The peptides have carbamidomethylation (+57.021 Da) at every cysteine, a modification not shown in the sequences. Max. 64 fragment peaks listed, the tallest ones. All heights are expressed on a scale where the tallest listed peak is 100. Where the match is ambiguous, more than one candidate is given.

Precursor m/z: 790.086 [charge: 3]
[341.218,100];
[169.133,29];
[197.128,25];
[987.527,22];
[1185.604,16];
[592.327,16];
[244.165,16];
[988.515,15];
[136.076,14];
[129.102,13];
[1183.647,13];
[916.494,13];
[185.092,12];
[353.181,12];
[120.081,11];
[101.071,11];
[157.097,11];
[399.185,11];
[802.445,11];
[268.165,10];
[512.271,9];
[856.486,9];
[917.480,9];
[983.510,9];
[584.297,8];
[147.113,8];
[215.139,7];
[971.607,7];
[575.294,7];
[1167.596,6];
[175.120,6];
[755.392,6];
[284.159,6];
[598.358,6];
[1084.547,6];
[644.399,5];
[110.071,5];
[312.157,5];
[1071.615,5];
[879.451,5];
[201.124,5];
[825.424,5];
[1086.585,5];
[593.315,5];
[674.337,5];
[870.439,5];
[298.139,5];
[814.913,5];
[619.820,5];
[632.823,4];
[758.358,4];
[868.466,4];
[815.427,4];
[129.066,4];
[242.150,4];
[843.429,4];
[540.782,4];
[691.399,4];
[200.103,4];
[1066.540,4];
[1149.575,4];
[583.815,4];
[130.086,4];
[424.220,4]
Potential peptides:
  SPVDLKDLDTTPVANGFASVPPK (99%)
PTMs: none
Elemental formula: C106H170N26O35
Calculated mass: 2367.2322 Da
Intensity explained: 69%
Stretches of unproven order: S1-P2, K6-D7, G16-F17, A18-V20
Matched peaks:
147.113,y1
244.165,y2
341.218,y3
598.358,y6
802.445,y8
916.494,y9
987.527,y10
1086.585,y11
1183.647,y12
592.327,y12++
185.092,b2
284.159,b3
399.185,b4
512.271,b5
755.392,b7
868.466,b8
983.510,b9
1084.547,b10
1185.604,b11
593.315,b11++
129.102,y1-H2O
130.086,y1-NH3
583.815,y12-NH3++
1066.540,b10-H2O
1167.596,b11-H2O
584.297,b11-H2O++
632.823,b12-H2O++
157.097,a2
169.133,internal PV-CO
197.128,internal PV
268.165,internal PVA
312.157,internal PVD
120.081,imm(F)

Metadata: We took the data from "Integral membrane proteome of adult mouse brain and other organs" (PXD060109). The material is from Mus musculus. Sample conditions: genotype: wild type; material: intestine; extract: integral membrane fraction (carbonate-extracted); time: adult. Digestion protease: trypsin.